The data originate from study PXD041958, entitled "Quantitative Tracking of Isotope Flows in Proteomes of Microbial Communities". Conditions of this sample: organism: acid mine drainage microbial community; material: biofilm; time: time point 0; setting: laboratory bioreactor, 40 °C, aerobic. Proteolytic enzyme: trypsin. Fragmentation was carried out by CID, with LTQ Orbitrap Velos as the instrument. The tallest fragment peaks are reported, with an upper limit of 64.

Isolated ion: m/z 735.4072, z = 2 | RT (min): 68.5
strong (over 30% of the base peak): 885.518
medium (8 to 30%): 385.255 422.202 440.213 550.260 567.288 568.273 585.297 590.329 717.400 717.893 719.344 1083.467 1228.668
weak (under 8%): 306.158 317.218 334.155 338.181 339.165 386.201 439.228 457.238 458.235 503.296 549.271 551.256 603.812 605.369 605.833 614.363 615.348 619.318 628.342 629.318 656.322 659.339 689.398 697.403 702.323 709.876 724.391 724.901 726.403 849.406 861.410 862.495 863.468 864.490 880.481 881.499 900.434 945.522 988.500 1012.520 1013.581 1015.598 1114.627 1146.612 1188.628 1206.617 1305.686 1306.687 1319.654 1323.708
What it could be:
1. QINTQPVVSWAVK: 99%
PTMs: none; Calculated monoisotopic mass: 1468.8038 Da; Precursor mass error: -2.7 ppm; Bonds covered: 9 of 12; Measured neutral mass: 1468.800 Da
Marked peaks: [(885.518, "y8"), (585.297, "b5"), (590.329, "y5"), (567.288, "b5-H2O"), (1228.668, "y11"), (568.273, "b5-NH3"), (440.213, "b4-NH3"), (1013.581, "y9"), (689.398, "y6"), (863.468, "b8-NH3"), (726.403, "prec-H2O^2+"), (1114.627, "y10"), (457.238, "b4"), (503.296, "y4"), (880.481, "b8"), (317.218, "y3"), (339.165, "b3-NH3"), (1306.687, "b12-NH3"), (439.228, "b4-H2O"), (1206.617, "b11-H2O"), (1305.686, "b12-H2O"), (1323.708, "b12"), (605.833, "y11-H2O^2+"), (338.181, "b3-H2O")]